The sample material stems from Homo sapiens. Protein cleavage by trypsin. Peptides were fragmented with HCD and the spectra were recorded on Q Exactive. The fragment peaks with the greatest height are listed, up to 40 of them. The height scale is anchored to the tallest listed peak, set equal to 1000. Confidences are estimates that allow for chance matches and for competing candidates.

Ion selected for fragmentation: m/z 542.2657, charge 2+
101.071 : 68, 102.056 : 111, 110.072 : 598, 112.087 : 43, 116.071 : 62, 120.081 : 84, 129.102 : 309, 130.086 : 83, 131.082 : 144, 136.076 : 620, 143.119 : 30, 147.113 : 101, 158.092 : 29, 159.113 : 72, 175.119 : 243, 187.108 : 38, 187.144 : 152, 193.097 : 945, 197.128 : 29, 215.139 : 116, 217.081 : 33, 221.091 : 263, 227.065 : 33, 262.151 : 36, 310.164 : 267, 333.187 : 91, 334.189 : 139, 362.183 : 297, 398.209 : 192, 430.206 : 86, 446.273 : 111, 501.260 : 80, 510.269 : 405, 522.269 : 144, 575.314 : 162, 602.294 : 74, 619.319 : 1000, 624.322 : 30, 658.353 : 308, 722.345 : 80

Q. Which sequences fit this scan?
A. [-17.0265]-QLHM[+15.9949]ELASR [near certain]

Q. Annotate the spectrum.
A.
175.119	y1 +R
262.151	y2 +S
333.187	y3 +A
446.273	y4 +L
575.314	y5 +E
722.345	y6 +M[+15.9949]
430.206	y7²⁺ +H
362.183	b3 +[-17.0265]-QLH
158.092	y1-NH3
658.353	y6-CH4SO
398.209	y7-CH4SO²⁺
197.128	a2
334.189	a3
510.269	precursor-CH4SO²⁺
101.071	Imm-Q
102.056	Imm-E
110.072	Imm-H
112.087	Imm-R-NH3

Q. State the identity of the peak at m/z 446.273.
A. The peak at m/z 446.273 is the ion y4, which here means the last 4 residues (LASR), charge 1+.

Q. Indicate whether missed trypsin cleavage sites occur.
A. It has none.

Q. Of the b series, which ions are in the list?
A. b3.

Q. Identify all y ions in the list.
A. y1, y2, y3, y4, y5, y6 and y7.